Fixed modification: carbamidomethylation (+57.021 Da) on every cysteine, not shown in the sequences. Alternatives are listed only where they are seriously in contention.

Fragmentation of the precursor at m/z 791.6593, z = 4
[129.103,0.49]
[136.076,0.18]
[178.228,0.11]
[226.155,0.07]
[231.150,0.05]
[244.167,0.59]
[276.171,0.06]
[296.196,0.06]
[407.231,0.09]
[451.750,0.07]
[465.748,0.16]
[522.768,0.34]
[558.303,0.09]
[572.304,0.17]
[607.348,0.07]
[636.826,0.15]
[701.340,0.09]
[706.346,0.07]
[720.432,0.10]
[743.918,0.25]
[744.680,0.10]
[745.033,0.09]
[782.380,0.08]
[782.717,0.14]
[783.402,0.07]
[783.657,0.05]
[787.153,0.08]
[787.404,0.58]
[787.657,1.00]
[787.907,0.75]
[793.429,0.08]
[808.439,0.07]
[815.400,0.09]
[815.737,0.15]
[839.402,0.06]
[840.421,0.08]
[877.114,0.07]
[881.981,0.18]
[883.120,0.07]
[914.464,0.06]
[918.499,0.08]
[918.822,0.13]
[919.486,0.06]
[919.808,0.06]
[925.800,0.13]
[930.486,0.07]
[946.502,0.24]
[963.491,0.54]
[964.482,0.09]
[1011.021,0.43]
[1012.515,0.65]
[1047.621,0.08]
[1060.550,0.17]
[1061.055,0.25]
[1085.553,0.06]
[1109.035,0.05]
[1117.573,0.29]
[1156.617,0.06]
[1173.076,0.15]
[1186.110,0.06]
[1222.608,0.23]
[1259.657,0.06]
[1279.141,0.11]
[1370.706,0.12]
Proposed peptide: KFIEQFHNVEEFEARPDDLVIVTYPK, probability 99%
Mods: none | Chemical formula: C147H219N35O43 | Theoretical neutral mass: 3162.6026 Da | Precursor error: +1.7 ppm | Intensity explained: 88% | Bonds covered: 19 of 25
Ion assignments: 244.167 (y2); 407.231 (y3); 607.348 (y5); 720.432 (y6); 1047.621 (y9); 743.918 (y13++); 808.439 (y14++); 881.981 (y15++); 946.502 (y16++); 1011.021 (y17++); 1060.550 (y18++); 1117.573 (y19++); 1186.110 (y20++); 1259.657 (y21++); 925.800 (y23+++); 963.491 (y24+++); 1012.515 (y25+++); 276.171 (b2); 793.429 (b6); 930.486 (b7); 465.748 (b7++); 522.768 (b8++); 572.304 (b9++); 636.826 (b10++); 701.340 (b11++); 839.402 (b13++); 706.346 (b17+++); 744.680 (b18+++); 1173.076 (b19++); 782.380 (b19+++); 1222.608 (b20++); 815.400 (b20+++); 1279.141 (b21++); 919.808 (b23+++); 129.103 (y1-H2O); 226.155 (y2-H2O); 1370.706 (b23-NH3++); 787.153 (p-H2O++++); 787.404 (p-NH3++++); 136.076 (imm(Y)); 782.717 (b19+++ isotope); 787.657 (p-NH3++++ isotope); 787.907 (p-NH3++++ 2nd isotope); 815.737 (b20+++ isotope); 1061.055 (y18++ isotope)

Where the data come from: Proteins were proteolysed with trypsin. Acquired on Orbitrap Fusion Lumos with HCD.